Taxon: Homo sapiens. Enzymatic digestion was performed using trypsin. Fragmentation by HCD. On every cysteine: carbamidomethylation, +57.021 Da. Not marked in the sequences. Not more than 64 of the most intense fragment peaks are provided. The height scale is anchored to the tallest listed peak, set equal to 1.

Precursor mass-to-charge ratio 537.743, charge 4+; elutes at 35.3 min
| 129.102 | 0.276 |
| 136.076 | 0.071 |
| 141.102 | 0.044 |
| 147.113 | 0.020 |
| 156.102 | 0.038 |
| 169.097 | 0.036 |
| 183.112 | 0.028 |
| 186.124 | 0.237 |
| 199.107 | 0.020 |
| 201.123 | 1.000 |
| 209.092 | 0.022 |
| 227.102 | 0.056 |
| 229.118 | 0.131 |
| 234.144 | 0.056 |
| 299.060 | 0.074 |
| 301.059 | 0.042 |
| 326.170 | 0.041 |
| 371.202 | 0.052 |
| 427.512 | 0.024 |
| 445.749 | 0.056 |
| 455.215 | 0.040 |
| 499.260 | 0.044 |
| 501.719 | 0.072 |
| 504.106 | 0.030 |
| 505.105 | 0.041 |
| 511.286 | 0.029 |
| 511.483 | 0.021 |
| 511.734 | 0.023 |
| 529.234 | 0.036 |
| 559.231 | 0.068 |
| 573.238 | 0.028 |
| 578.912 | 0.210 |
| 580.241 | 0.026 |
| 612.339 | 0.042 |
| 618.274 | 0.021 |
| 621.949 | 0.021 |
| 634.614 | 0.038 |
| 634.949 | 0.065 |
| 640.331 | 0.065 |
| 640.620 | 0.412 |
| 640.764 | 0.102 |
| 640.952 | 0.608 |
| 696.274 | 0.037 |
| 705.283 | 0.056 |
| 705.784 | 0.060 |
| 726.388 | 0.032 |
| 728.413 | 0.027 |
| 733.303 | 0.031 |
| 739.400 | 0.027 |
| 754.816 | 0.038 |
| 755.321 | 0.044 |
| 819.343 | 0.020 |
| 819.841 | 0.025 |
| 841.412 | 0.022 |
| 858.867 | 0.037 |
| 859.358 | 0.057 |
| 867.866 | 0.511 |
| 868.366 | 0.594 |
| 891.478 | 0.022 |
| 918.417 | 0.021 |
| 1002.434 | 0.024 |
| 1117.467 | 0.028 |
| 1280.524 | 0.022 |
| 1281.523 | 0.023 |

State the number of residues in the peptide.
18 residues in total.

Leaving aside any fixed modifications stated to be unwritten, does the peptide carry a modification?
Yes, modified as follows: deamidation on N13.

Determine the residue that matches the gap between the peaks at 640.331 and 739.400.
That is a gap of 99.069, so it matches valine (V) (residue mass 99.068).

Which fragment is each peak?
- 147.113: y1 +K
- 234.144: y2 +S
- 371.202: y3 +H
- 499.260: y4 +Q
- 612.339: y5 +L
- 1002.434: y8 +CDN[+0.9840]
- 501.719: y8²⁺
- 1117.467: y9 +D
- 559.231: y9²⁺
- 1280.524: y10 +Y
- 640.764: y10²⁺
- 427.512: y10³⁺
- 705.283: y11²⁺ +E
- 754.816: y12²⁺ +V
- 819.343: y13²⁺ +E
- 867.866: y14²⁺ +P
- 578.912: y14³⁺
- 640.620: y16³⁺ +GK
- 229.118: b2 +DI
- 511.286: b5 +GKP
- 640.331: b6 +E
- 739.400: b7 +V
- 129.102: y1-H2O
- 696.274: y11-H2O²⁺
- 858.867: y14-H2O²⁺
- 859.358: y14-NH3²⁺
- 199.107: b4-NH3²⁺
- 201.123: a2
- 186.124: int(GK)
- 209.092: int(PE-H2O)
- 227.102: int(PE)
- 326.170: int(PEV)
- 455.215: int(PEVE)
- 618.274: int(PEVEY)
- 733.303: int(PEVEYD)
- 136.076: immonium Y
- 640.952: y16³⁺ iso1
- 705.784: y11²⁺ iso1
- 755.321: y12²⁺ iso1
- 819.841: y13²⁺ iso1
- 868.366: y14²⁺ iso1
- 1281.523: y10 iso1

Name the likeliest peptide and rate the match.
DIGKPEVEYDCDN[+0.9840]LQHSK
Confidence: 98%

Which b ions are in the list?
b2, b5, b6 and b7.

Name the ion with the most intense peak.
That peak, m/z 201.123, is a2: the first 2 residues (DI), charge 1+, minus CO.

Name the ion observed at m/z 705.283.
The peak at m/z 705.283 belongs to y11²⁺, i.e. the last 11 residues (EYDCDNLQHSK), charge 2+.

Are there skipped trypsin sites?
No, none.